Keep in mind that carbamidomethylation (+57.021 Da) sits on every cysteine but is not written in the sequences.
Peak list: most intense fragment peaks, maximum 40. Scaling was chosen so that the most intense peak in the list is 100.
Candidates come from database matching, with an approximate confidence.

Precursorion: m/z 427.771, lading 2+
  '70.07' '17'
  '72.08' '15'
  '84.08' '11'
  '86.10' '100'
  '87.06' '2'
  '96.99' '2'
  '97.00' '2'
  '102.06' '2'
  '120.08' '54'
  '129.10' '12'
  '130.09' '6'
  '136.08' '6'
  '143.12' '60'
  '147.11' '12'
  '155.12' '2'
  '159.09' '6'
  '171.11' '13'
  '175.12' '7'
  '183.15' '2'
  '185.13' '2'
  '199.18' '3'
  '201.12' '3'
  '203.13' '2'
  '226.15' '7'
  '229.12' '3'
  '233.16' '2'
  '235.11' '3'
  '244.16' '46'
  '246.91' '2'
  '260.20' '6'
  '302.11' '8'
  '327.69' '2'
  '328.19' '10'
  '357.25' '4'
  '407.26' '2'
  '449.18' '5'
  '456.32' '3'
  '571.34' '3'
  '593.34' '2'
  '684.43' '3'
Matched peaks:
m/z 147.11: y1
m/z 244.16: y2
m/z 357.25: y3
m/z 456.32: y4
m/z 571.34: y5
m/z 684.43: y6
m/z 171.11: b2
m/z 129.10: y1-H2O
m/z 130.09: y1-NH3
m/z 226.15: y2-H2O
m/z 143.12: a2
m/z 201.12: int(LD-CO)
m/z 229.12: int(LD)
m/z 328.19: int(LDV)
m/z 70.07: immonium P
m/z 72.08: immonium V
m/z 84.08: immonium K-NH3
m/z 86.10: immonium L/I
Likeliest peptide: GLLDVLPK [almost certain]
Elemental formula: C40H71N9O11
Calculated mass: 853.5273 Da
Bonds covered: 6 of 7
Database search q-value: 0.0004
Source protein: E3 ubiquitin-protein ligase UBR5 (UBR5, O95071)
Position in protein: 2657-2664
Taxon: Homo sapiens
Neutral mass: 853.527 Da
Residues whose order the peaks leave open: G1-L2

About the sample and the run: Derived from Homo sapiens. Conditions of this sample: strain: RT-112; material: cultured cells; genotype: HDAC5 overexpression (lentiviral); health: urothelial carcinoma; medium: DMEM GlutaMAX with 10% fetal calf serum. The protease used was trypsin. Note that the data were acquired on Q Exactive with HCD fragmentation.